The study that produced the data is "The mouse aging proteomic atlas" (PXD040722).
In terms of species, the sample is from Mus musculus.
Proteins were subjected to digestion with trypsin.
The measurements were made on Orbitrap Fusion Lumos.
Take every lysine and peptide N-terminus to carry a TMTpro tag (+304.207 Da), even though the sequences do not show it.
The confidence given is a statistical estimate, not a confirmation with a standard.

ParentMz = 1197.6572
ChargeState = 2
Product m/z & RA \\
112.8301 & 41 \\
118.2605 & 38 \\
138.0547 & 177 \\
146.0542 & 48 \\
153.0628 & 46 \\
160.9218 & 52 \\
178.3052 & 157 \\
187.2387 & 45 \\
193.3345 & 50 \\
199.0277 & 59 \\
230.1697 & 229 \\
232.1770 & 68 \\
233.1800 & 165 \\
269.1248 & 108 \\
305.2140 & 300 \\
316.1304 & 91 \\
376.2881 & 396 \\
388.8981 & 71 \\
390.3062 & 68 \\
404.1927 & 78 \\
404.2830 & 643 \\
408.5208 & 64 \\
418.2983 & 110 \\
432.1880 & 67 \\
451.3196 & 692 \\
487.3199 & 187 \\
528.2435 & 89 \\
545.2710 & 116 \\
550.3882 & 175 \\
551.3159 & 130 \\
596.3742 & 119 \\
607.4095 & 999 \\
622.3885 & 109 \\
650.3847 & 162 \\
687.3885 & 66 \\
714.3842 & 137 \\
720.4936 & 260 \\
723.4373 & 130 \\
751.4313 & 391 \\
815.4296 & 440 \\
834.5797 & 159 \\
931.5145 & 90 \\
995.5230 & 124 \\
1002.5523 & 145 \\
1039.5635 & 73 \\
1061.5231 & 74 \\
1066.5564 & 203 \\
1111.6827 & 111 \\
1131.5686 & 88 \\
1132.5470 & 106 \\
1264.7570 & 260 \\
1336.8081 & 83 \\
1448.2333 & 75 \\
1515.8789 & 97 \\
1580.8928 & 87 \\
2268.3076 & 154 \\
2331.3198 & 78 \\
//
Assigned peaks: y1 (451.3196) | y2 (550.3882) | y3 (607.4095) | y4 (720.4936) | y9 (1264.7570) | b1 (404.2830) | b2 (551.3159) | b3 (714.3842) | b4 (815.4296) | y12-CH4SO (1515.8789) | b2-CH4SO (487.3199) | b3-CH4SO (650.3847) | b4-CH4SO (751.4313) | b6-CH4SO (995.5230) | b7-CH4SO (1066.5564) | a1 (376.2881) | internal PGN (269.1248) | internal PM(+15.99)A (316.1304) | internal PGNY (432.1880) | internal PGNYL (545.2710) | intact tag (305.2140)
Best match: VM(+15.99)YTPM(+15.99)APGNYLIGVK
Probability: 99%
Modifications: oxidation on M2 and oxidation on M6
Formula: C97[13C]14H178N20[15N]4O29S2
Mass error: +0.6 ppm
Bonds covered: 9 of 15
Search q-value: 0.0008
Protein match: Filamin-B (Flnb, Q80X90)
Location: 2440-2455
Measured neutral mass: 2393.300 Da
Stretches of unproven order: P5-A7, P8-L12